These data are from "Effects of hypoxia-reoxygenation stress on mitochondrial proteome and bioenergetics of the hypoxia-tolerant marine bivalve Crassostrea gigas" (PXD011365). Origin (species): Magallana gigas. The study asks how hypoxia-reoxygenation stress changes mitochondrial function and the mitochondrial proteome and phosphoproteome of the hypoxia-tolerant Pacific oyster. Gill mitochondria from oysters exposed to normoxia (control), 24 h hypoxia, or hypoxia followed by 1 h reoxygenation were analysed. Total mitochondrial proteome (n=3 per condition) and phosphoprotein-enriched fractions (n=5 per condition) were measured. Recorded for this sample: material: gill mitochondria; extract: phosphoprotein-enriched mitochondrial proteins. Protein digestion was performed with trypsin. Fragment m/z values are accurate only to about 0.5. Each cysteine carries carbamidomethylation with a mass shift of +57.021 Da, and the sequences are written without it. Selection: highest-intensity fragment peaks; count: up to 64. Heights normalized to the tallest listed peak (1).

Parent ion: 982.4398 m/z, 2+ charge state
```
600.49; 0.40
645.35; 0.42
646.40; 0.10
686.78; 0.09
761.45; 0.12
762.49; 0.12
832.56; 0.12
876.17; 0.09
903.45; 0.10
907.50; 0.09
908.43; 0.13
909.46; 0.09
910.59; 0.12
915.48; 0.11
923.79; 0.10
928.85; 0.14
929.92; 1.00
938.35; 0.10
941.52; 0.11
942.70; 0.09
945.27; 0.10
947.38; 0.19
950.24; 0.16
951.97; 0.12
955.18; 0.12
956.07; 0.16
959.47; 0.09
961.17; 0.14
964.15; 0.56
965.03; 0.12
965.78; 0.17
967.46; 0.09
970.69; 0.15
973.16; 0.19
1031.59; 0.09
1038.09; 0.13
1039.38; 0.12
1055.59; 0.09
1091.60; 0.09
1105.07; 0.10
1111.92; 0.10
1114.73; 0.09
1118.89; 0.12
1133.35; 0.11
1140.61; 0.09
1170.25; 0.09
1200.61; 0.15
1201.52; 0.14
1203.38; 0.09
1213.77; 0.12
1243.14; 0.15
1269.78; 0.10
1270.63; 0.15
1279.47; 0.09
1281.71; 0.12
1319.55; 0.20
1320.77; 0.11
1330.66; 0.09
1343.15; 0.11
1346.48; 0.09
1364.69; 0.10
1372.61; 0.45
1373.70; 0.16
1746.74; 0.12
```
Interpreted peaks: [(645.35, "y5"), (903.45, "y7 +EE"), (1031.59, "y8 +Q"), (1372.61, "y11 +PDE"), (686.78, "y11^2"), (1319.55, "b10"), (915.48, "b7-H2O"), (646.40, "y5 13C"), (1373.70, "y11 13C")]
Matches:
1. WIYEPDEQEEPPFER - 0.90
Formula: C90H122N20O30
Monoisotopic mass: 1962.8636 Da
Mass error: +0.8 ppm
Bond coverage: 4 of 14
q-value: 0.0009
Neutral mass: 1962.865 Da